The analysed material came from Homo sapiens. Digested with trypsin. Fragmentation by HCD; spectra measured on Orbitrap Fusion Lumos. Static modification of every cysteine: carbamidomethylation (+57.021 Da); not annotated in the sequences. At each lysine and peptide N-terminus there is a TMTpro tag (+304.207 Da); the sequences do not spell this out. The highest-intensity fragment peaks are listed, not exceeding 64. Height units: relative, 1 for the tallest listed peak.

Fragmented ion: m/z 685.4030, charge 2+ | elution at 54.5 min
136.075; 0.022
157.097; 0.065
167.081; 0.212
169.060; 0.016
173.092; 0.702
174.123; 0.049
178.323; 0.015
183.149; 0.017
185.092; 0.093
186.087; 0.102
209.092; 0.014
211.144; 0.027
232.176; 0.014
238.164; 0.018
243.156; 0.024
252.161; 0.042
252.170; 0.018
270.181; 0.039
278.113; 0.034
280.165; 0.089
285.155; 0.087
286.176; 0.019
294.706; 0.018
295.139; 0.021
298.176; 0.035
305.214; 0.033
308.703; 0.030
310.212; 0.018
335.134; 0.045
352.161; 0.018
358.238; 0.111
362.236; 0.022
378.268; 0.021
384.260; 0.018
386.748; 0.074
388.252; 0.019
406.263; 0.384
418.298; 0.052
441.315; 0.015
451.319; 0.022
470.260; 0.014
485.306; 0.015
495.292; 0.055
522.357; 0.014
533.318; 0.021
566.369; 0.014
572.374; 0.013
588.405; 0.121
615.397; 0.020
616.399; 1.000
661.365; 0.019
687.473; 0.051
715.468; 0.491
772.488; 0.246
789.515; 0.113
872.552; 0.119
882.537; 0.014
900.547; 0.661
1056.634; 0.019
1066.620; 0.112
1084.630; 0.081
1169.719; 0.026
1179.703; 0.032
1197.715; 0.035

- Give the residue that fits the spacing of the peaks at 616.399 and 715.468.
  gap=99.069; residue=valine (V); residue mass=99.068

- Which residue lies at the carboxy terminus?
  It is glycine (G).

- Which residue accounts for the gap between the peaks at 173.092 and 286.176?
  Measured gap 113.084 versus residue mass 113.084: a match to leucine or isoleucine (L/I).

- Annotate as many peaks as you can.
  m/z 173.092: y2 +PG
m/z 286.176: y3 +I
m/z 470.260: y5 +PS
m/z 406.263: b1 +T
m/z 616.399: b3 +PI
m/z 715.468: b4 +V
m/z 772.488: b5 +G
m/z 900.547: b6 +Q
m/z 1084.630: b8 +PS
m/z 1197.715: b9 +I
m/z 485.306: b2-H2O
m/z 882.537: b6-H2O
m/z 1066.620: b8-H2O
m/z 1179.703: b9-H2O
m/z 378.268: a1
m/z 588.405: a3
m/z 687.473: a4
m/z 872.552: a6
m/z 1056.634: a8
m/z 1169.719: a9
m/z 157.097: internal VG
m/z 167.081: internal PS-H2O
m/z 183.149: internal PI-CO
m/z 185.092: internal PS
m/z 186.087: internal GQ
m/z 211.144: internal PI
m/z 270.181: internal IVG
m/z 280.165: internal PSI-H2O
m/z 285.155: internal VGQ
m/z 298.176: internal PSI
m/z 310.212: internal PIV
m/z 495.292: internal PIVGQ
m/z 305.214: intact tag

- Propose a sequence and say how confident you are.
  TPIVGQPSIPG
P(correct): 99%

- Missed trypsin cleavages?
  Zero missed sites.

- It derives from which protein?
  Alpha-2-HS-glycoprotein (AHSG, P12763, Bos taurus), residues 334 to 344.

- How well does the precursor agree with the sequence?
  By calculation the m/z is 685.4042, which means an error of -1.7 ppm.

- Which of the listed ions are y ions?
  y2, y3 and y5.